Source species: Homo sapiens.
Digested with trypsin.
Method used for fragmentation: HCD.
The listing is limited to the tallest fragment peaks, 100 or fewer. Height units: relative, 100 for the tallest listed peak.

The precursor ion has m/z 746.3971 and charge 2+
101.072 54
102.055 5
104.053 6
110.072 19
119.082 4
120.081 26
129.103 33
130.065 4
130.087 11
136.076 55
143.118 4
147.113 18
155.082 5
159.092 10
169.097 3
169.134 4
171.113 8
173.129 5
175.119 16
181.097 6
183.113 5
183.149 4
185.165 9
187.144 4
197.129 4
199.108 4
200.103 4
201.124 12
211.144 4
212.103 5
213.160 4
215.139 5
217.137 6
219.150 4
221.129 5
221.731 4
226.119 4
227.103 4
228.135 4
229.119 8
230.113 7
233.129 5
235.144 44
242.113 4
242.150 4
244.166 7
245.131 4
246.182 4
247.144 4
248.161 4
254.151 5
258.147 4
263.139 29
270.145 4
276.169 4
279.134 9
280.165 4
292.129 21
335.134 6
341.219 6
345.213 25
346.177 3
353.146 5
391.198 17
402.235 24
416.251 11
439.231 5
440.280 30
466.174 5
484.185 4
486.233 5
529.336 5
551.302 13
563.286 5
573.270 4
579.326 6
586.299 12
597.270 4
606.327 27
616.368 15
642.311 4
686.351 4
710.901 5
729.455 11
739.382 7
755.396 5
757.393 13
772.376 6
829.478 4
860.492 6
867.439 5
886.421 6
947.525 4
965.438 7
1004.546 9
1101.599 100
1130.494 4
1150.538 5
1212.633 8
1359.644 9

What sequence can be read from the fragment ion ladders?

With m/z 746.3971 and charge 2+, the precursor has a neutral mass of 1490.780 Da.

y ladder from the C-terminus, baseline water + proton = 19.018:
y1 147.113: +128.095 = K
y2 248.161: +101.048 = T
y3 345.213: +97.052 = P
y4 416.251: +71.038 = A
y5 529.336: +113.085 = L/I
y6 616.368: +87.032 = S
y7 729.455: +113.087 = L/I
y8 860.492: +131.037 = M
y9 947.525: +87.033 = S
y10 1004.546: +57.021 = G
y11 1101.599: +97.053 = P
Last y ion to whole peptide (MH+): 390.19 = residues left unassigned

b series, N-terminal residue first, counted from a proton (1.007):
b2 263.139: +262.132 = possibly V + Y (order not shown)
b3 391.198: +128.059 = Q

The steps fix [262.132 Da]QPGSMLSLAPTK, where a mass stands for residues that they leave open. I and L are not distinguished.

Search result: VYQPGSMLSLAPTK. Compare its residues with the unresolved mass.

VY weighs 262.132, for the gap of 262.132.
Calculated mass 1490.780 Da; observed 1490.780 Da.

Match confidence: confident, 99%
Ions assigned: 101.072: immonium Q, 104.053: immonium M, 129.103: y1-18, 130.087: y1-17, 136.076: immonium Y, 147.113: y1, 155.082: internal PG, 169.097: internal AP, 171.113: internal PT-28, 173.129: internal LS-28, 181.097: internal PT-18, 183.113: internal LS-18, 199.108: internal PT, 201.124: internal LS, 226.119: internal QP, 235.144: a2, 242.113: internal PGS, 245.131: b2-18, 248.161: y2, 263.139: b2, 270.145: internal APT, 292.129: internal YQ, 345.213: y3, 391.198: b3, 416.251: y4, 529.336: y5, 551.302: y11^2, 573.270: internal PGSMLS, 606.327: y12-18^2, 616.368: y6, 729.455: y7, 860.492: y8, 947.525: y9, 1004.546: y10, 1101.599: y11, 1212.633: y12-17